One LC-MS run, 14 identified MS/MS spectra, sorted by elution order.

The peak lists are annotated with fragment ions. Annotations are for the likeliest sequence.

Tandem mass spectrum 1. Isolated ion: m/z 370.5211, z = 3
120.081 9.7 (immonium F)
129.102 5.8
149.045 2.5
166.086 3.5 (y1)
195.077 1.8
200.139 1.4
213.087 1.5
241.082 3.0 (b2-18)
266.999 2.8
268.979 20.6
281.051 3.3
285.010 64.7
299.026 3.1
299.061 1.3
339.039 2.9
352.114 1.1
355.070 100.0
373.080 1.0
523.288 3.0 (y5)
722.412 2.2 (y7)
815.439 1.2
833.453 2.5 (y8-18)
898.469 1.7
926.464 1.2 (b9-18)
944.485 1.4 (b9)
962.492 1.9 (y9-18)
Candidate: EEEAKAKGTF
Confidence in the match: probable, 90%
Competing matches: -
Neutral mass: 1108.541 Da
Order taken from the database: A4-K5, A6-T9

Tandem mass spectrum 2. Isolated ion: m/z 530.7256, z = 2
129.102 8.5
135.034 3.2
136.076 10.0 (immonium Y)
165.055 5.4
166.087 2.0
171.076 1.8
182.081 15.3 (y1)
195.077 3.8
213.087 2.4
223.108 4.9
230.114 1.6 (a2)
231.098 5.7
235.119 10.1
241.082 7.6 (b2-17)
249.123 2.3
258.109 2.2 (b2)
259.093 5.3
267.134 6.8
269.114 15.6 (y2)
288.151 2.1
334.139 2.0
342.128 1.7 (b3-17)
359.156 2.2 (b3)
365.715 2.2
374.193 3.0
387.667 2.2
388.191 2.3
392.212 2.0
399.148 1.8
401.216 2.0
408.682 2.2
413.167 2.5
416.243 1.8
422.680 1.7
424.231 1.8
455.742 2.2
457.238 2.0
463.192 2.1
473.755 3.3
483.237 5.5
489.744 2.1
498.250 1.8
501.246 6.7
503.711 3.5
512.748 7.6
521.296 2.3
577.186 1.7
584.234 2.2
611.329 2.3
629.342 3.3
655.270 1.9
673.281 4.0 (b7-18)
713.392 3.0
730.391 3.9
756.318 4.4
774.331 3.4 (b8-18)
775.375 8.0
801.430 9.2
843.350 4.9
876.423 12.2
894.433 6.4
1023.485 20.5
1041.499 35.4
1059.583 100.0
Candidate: QETSSSATSY
Confidence in the match: probable, 90%
Competing matches: -
Neutral mass: 1059.437 Da
Order taken from the database: Q1-E2, S4-T8
Probably mixed in: EEATKPHTF (2+, m/z 530.26): y1 (166.087), b2 (259.093), y2 (267.134), y4 (501.246), y5 (629.342), y6 (730.391), y7 (801.430), b8 (894.433)

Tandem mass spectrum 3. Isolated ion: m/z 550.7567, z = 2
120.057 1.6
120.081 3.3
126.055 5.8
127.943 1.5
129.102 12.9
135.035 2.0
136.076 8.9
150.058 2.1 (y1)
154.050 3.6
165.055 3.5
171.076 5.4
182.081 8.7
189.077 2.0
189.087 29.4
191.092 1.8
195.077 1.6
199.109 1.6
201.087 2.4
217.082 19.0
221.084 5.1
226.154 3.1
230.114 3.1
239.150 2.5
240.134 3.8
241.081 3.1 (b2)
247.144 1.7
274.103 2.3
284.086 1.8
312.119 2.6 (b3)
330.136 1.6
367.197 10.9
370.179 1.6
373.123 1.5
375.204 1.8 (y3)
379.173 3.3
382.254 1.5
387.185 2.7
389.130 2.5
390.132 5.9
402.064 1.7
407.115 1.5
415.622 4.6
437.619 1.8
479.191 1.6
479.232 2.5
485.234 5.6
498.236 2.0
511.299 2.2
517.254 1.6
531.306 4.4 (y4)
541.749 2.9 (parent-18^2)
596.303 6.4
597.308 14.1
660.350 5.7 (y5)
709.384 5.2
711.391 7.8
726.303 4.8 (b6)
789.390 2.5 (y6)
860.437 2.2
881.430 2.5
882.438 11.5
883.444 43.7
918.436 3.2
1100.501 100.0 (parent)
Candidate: (pyro)-QEAEERPKM
Confidence in the match: probable, 90%
Competing matches: -
Neutral mass: 1099.499 Da
Order taken from the database: Q1-E2, P7-K8
Probably mixed in: SEGDITQKGY (2+, m/z 549.26): y1 (182.081), b2 (217.082), b3 (274.103), y3 (367.197), b4 (389.130), y5 (596.303), y6 (709.384), y8 (881.430)

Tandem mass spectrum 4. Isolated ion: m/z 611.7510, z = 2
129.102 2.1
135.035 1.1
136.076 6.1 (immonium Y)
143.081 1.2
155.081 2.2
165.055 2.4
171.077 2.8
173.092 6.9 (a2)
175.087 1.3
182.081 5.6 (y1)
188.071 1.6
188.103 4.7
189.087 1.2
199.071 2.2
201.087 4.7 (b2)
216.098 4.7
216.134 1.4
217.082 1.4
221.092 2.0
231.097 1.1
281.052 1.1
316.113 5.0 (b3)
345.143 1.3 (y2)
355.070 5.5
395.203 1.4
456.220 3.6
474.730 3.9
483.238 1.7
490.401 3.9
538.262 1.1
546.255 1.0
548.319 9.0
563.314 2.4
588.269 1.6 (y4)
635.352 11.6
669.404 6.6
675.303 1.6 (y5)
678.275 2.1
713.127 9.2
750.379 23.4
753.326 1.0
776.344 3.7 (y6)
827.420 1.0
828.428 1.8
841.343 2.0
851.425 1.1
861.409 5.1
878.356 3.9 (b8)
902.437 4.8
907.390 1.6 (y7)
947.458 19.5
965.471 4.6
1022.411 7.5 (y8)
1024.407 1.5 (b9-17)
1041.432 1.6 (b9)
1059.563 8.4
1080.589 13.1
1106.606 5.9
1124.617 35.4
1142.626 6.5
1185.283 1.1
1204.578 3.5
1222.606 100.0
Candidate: AEDMTSKDYY
Confidence in the match: probable, 90%
Competing matches: -
Neutral mass: 1221.487 Da
Order taken from the database: A1-E2, K7-D8

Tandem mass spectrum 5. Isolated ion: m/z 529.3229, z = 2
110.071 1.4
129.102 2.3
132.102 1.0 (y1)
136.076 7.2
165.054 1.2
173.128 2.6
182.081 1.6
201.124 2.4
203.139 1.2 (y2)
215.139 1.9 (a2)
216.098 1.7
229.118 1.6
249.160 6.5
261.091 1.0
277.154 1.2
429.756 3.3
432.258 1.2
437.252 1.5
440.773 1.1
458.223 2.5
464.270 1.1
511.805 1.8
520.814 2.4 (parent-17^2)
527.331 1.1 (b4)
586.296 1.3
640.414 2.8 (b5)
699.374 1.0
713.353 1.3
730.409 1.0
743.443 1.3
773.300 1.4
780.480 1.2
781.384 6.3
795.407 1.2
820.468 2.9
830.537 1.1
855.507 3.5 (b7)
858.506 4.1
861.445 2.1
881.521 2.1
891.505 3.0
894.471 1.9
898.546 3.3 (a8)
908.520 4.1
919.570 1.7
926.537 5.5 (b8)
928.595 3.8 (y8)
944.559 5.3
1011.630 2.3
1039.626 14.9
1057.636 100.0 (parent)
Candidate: ELRKISQAL
Confidence in the match: probable, 90%
Competing matches: -
Neutral mass: 1056.631 Da
Order taken from the database: L2-K4, S6-Q7

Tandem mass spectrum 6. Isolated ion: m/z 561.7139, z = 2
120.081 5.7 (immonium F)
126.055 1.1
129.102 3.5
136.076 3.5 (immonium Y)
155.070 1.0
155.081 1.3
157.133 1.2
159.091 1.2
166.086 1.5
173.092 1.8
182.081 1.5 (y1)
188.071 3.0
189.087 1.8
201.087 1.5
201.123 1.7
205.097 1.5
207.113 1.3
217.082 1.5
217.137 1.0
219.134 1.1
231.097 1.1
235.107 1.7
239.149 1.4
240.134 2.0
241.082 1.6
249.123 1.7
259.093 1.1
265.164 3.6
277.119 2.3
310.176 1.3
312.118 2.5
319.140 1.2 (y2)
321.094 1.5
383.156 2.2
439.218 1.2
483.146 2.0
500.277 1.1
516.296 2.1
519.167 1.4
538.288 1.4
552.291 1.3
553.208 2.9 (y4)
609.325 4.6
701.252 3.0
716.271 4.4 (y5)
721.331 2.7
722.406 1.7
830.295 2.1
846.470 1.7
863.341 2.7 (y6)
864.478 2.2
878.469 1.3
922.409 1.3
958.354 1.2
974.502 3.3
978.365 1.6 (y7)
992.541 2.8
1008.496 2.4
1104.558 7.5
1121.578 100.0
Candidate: GSDFYSM(ox)HY
Confidence in the match: probable, 90%
Competing matches: -
Neutral mass: 1121.413 Da
Order taken from the database: G1-S2, S6-M7
Probably mixed in: EEAAIAVEKY (2+, m/z 561.79): b2 (259.093), y2 (310.176), y3 (439.218), y4 (538.288), y5 (609.325), y6 (722.406), y8 (864.478)

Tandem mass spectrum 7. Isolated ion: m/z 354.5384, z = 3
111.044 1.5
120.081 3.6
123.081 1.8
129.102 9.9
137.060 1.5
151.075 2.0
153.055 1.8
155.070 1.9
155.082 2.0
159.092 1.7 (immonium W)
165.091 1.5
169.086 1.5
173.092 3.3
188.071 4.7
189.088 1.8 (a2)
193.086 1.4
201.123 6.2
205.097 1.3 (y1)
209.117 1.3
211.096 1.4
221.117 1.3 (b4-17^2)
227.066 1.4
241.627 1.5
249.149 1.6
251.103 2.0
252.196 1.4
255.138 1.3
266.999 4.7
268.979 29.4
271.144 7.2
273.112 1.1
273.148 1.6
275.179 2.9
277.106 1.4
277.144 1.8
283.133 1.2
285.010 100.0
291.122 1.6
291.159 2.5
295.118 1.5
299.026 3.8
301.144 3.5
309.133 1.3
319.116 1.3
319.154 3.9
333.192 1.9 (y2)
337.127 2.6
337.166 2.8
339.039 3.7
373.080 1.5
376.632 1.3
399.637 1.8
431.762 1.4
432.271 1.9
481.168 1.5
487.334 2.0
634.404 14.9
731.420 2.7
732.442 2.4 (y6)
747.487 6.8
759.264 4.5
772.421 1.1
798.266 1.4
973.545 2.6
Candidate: SEIKASLKW
Confidence in the match: probable, 90%
Competing matches: -
Neutral mass: 1060.593 Da
Order taken from the database: S1-I3, K4-L7

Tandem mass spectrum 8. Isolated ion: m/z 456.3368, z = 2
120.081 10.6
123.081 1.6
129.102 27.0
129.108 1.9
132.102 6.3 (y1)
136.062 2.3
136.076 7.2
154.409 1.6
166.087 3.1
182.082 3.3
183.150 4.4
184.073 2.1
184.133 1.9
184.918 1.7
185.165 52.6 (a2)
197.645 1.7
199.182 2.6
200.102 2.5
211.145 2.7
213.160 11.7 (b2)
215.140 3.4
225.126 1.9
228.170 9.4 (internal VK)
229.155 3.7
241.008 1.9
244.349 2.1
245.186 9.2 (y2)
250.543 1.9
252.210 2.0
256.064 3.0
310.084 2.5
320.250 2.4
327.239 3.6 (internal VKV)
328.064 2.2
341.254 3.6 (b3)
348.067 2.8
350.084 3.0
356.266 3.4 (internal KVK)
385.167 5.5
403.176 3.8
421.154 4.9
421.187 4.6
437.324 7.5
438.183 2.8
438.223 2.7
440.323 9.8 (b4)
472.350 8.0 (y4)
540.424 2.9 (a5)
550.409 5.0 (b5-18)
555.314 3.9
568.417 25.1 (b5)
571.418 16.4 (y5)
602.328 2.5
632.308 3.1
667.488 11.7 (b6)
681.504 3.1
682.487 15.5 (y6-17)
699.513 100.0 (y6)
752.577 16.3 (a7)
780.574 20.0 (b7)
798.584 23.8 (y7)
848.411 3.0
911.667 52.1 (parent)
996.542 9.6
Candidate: LVKVKVLL
Confidence in the match: confident, 99%
Competing matches: -
Neutral mass: 910.659 Da
Order taken from the database: none

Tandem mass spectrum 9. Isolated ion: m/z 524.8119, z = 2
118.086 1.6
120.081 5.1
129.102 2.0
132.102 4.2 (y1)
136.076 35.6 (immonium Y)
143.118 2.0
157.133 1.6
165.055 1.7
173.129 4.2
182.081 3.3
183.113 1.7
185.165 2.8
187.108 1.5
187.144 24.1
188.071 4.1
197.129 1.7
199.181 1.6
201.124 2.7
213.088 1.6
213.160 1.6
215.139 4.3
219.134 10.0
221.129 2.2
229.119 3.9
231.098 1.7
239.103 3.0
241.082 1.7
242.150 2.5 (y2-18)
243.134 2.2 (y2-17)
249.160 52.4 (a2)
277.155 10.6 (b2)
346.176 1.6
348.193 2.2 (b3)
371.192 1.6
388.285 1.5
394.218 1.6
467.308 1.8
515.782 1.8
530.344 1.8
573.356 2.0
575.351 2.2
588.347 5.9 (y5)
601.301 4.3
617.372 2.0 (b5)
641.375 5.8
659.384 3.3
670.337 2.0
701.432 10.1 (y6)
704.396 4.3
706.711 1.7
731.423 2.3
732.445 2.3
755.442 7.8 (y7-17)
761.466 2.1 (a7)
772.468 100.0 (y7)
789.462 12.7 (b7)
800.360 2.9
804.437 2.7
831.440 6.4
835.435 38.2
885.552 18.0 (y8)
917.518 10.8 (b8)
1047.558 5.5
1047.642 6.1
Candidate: YLAIRTAQI
Confidence in the match: confident, 99%
Competing matches: -
Neutral mass: 1047.609 Da
Order taken from the database: T6-A7
Probably mixed in: TLMERTVSL (2+, m/z 525.29): b2 (215.139), y2 (219.134), y5 (575.351), y6 (704.396), b7 (831.440), y7 (835.435)

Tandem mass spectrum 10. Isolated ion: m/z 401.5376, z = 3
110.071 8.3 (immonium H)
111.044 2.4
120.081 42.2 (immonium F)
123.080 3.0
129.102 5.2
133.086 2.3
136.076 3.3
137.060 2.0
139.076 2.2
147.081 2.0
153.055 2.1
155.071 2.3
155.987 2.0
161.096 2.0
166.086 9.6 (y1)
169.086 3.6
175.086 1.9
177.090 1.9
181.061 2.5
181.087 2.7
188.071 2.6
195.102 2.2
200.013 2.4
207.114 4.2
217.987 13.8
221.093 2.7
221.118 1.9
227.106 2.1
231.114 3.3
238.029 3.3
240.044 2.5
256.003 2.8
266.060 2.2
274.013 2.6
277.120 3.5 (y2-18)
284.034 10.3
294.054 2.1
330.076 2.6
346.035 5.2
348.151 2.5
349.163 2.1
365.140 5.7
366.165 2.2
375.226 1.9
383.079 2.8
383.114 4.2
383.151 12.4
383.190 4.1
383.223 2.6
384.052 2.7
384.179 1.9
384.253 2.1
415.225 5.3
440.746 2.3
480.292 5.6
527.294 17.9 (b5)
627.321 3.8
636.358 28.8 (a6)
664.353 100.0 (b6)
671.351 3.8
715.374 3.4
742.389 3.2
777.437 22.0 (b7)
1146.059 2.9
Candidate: REIAGHIMEF
Confidence in the match: probable, 90%
Competing matches: -
Neutral mass: 1201.591 Da
Order taken from the database: R1-G5, M8-E9

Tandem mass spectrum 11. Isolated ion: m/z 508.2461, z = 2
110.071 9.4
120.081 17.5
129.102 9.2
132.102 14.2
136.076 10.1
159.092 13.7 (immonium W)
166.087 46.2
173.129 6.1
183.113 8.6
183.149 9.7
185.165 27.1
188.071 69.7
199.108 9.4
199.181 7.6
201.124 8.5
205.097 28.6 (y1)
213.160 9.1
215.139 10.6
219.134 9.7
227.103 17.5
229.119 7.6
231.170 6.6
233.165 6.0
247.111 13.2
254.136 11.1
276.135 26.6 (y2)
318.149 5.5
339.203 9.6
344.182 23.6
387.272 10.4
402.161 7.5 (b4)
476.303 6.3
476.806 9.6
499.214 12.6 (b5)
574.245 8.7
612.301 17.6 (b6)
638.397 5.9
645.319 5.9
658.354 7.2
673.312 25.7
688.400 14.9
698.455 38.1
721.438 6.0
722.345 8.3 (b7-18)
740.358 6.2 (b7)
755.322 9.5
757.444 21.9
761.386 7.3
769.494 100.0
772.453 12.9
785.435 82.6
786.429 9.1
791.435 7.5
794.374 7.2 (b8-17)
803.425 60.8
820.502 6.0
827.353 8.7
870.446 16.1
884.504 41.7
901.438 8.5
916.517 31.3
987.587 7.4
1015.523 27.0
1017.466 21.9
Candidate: QEGSPIQAW
Confidence in the match: probable, 90%
Competing matches: -
Neutral mass: 1014.478 Da
Order taken from the database: Q1-S4

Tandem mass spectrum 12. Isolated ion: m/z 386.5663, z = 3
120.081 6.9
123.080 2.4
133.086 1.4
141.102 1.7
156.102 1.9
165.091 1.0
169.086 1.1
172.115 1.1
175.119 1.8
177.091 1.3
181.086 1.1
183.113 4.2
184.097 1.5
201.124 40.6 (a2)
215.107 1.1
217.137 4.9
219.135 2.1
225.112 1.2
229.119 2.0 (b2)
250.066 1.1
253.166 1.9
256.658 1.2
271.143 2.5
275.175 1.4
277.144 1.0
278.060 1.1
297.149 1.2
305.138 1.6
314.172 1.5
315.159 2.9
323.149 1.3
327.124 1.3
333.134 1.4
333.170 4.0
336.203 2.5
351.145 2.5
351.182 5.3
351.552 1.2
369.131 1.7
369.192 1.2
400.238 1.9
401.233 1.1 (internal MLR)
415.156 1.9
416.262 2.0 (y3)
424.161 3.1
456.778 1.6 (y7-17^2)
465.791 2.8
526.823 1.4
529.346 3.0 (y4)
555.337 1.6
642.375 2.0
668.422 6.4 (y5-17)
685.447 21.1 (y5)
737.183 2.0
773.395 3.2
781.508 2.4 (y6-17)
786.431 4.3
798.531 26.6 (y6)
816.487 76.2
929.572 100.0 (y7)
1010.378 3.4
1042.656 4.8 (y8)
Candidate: DLMLRIQRI
Confidence in the match: confident, 99%
Competing matches: -
Neutral mass: 1156.677 Da
Order taken from the database: Q7-I9

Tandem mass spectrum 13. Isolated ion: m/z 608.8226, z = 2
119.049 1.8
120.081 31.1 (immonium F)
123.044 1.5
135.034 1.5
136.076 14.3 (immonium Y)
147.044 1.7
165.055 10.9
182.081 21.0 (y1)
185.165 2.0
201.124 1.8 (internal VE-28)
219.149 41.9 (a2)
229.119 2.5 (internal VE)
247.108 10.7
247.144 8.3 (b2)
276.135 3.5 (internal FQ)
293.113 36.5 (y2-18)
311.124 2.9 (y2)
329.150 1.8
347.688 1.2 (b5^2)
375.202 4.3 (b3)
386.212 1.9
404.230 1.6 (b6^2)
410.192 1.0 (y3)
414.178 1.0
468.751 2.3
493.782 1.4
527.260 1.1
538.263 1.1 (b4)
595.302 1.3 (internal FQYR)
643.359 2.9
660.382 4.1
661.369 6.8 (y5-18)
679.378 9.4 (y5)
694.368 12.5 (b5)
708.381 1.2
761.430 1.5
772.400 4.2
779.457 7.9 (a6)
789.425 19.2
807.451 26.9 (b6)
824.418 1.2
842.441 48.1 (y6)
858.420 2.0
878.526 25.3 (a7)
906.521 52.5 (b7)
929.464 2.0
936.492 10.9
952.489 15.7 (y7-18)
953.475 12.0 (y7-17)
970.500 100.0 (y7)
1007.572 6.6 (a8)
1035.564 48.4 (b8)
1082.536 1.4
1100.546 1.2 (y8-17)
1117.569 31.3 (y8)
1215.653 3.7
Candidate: VFQYRLVEY
Confidence in the match: confident, 99%
Competing matches: -
Neutral mass: 1215.631 Da
Order taken from the database: none

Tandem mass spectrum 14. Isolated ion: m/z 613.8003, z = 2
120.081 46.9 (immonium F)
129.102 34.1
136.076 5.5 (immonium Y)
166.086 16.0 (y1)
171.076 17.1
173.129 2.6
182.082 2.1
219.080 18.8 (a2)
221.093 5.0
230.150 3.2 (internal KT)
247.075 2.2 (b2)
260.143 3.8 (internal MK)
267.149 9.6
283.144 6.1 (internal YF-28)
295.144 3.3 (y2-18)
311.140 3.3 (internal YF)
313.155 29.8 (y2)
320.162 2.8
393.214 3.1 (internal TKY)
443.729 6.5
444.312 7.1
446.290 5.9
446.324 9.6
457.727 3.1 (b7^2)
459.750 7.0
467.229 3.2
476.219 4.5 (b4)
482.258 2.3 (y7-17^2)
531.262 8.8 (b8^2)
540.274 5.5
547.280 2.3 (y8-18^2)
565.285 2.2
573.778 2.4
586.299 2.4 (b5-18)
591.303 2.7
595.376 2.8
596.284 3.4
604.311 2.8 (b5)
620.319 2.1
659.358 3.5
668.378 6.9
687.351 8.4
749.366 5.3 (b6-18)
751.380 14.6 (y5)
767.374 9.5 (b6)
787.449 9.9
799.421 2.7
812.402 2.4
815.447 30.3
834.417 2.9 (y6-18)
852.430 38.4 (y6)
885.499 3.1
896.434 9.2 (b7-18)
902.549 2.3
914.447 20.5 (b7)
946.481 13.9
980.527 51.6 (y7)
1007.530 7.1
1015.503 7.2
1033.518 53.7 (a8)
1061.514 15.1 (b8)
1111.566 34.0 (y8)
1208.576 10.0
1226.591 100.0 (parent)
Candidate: DMKTKYFFF
Confidence in the match: confident, 99%
Competing matches: -
Neutral mass: 1225.586 Da
Order taken from the database: none

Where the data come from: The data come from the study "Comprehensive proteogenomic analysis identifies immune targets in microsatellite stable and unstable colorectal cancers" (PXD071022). Species of origin: Homo sapiens. The workflow contained no protease digestion step. Spectra from Orbitrap Ascend.